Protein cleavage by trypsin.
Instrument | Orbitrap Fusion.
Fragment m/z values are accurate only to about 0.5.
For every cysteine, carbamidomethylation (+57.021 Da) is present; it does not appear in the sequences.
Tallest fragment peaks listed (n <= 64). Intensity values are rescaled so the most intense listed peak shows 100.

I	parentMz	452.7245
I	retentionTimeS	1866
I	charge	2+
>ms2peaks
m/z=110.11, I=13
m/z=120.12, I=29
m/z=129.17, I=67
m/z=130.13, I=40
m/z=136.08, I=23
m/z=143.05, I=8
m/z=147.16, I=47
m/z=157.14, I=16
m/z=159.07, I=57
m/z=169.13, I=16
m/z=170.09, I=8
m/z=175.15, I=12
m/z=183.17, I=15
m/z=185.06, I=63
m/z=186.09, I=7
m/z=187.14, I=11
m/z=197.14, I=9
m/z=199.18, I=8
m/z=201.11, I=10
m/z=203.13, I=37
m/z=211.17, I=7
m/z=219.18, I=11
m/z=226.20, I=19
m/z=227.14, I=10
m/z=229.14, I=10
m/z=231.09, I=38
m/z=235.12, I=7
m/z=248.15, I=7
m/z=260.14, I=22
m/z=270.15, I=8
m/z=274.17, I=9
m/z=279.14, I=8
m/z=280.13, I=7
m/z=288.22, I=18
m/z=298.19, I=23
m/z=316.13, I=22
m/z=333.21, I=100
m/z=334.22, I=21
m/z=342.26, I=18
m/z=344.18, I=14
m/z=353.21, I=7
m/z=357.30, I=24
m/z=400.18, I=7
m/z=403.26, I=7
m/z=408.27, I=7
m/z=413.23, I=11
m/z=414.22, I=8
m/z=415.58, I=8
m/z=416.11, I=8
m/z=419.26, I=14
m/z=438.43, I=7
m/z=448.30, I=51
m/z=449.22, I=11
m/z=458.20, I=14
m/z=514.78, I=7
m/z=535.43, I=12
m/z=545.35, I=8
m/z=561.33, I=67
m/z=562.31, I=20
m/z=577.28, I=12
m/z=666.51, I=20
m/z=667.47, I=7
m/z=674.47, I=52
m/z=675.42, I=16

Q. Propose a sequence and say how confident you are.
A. DDLLDWK, very high, 99%

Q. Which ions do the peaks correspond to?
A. 129.17 -> y1-H2O, 147.16 -> y1, 159.07 -> W immonium, 203.13 -> a2, 231.09 -> b2, 316.13 -> a3, 333.21 -> y2, 344.18 -> b3, 448.30 -> y3, 449.22 -> y3 13C, 561.33 -> y4, 562.31 -> y4 13C, 674.47 -> y5, 675.42 -> y5 13C

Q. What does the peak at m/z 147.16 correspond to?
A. Assignment for m/z 147.16: y1, i.e. the last residue (K), charge 1+.

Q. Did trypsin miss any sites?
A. The peptide contains none.

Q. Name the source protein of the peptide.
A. Polyprenyl synthetase (Nmar_0287, A9A3Z9), residues 216 to 222.

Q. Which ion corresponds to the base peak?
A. The ion y2 gives the peak at m/z 333.21; it corresponds to the last 2 residues (WK), charge 1+.